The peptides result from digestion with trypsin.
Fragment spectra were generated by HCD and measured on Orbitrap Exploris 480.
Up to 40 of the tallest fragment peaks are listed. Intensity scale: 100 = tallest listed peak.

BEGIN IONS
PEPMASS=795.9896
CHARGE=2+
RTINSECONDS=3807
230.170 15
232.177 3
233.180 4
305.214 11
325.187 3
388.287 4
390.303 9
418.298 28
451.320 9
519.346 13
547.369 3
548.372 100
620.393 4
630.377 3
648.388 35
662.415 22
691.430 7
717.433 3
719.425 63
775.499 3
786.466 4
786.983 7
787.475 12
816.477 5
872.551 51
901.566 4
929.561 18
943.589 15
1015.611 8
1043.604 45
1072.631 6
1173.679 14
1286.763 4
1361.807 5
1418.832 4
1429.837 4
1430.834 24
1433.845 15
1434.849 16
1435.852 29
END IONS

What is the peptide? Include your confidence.
(+304.21)-LTEAPLNPK(+304.21)
Match confidence: 0.99

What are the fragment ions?
451.320,y1
548.372,y2
662.415,y3
775.499,y4
872.551,y5
943.589,y6
1072.631,y7
1173.679,y8
418.298,b1
519.346,b2
648.388,b3
719.425,b4
816.477,b5
929.561,b6
1043.604,b7
630.377,b3-H2O
390.303,a1
620.393,a3
691.430,a4
901.566,a6
1015.611,a7
786.983,parent-H2O^2
787.475,parent-NH3^2
325.187,internal PLN
305.214,tag ion

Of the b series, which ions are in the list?
b1, b2, b3, b4, b5, b6 and b7.

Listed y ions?
y1, y2, y3, y4, y5, y6, y7 and y8.